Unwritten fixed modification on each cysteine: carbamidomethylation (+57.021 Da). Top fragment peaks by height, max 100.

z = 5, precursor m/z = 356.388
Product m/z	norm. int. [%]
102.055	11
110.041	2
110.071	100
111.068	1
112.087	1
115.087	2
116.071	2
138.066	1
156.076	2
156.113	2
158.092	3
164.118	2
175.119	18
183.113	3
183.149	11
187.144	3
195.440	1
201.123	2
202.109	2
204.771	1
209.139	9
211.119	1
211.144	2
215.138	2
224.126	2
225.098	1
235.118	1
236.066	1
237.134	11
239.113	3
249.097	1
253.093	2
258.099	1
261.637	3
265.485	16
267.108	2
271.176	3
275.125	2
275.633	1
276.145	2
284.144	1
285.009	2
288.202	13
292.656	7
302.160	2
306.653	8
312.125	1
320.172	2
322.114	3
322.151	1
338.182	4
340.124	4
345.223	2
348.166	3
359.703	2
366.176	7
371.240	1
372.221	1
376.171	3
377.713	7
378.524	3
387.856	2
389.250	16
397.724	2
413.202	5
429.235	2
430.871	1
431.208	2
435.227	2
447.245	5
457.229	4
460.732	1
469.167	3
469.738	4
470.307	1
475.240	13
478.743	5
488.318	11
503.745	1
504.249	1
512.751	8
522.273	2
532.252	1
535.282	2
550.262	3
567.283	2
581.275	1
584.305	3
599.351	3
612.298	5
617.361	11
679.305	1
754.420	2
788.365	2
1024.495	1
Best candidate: HVTHHPISDHEVTLR, firm
Mods: none; Intensity explained: 83%; Backbone bonds with an ion: 13 of 14; Neutral mass: 1776.904 Da; Order not fixed by the main ion series: H1-V2
Fragment matches: immonium E = 102.055; immonium H = 110.071; immonium R-17 = 112.087; y1-17 = 158.092; y1 = 175.119; int VT-18 = 183.113; int PI-28 = 183.149; int TL-28 = 187.144; int VT = 201.123; b5(3+) = 204.771; a2 = 209.139; int TH-28 = 211.119; int PI = 211.144; int TL = 215.138; int DH-28 = 225.098; int HP = 235.118; b2 = 237.134; int TH = 239.113; int HE-18 = 249.097; int DH = 253.093; int HE = 267.108; y2-17 = 271.176; int HH = 275.125; y2 = 288.202; b5(2+) = 306.653; b3-18 = 320.172; int SDH-18 = 322.114; b3 = 338.182; int SDH = 340.124; int HEV-18 = 348.166; int HEV = 366.176; y3-18 = 371.240; y3-17 = 372.221; int THH = 376.171; y6(2+) = 377.713; b10(3+) = 387.856; y3 = 389.250; int PISD = 413.202; b11(3+) = 430.871; b11(3+)+i = 431.208; y7(2+) = 435.227; a4 = 447.245; b4-18 = 457.229; int SDHE = 469.167; y8-18(2+) = 469.738; y4-18 = 470.307; b4 = 475.240; y8(2+) = 478.743; y4 = 488.318; b9-18(2+) = 503.745; b9-18(2+)+i = 504.249; b9(2+) = 512.751; y9(2+) = 535.282; int PISDH = 550.262; b10(2+) = 581.275; a5 = 584.305; y5-18 = 599.351; b5 = 612.298; y5 = 617.361; int PISDHE = 679.305; y6 = 754.420; b9 = 1024.495

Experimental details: The analysed material came from Homo sapiens. Recorded for this sample: strain: EBV-transformed B-lymphoblastoid cell line; material: cells; medium: RPMI with 10% fetal calf serum; extract: HLA-DQ bound peptides, anti-DQ affinity purification and acid elution; method: nano-LC C18, Q Exactive data-dependent acquisition, positive mode. Peptide fragmentation: HCD.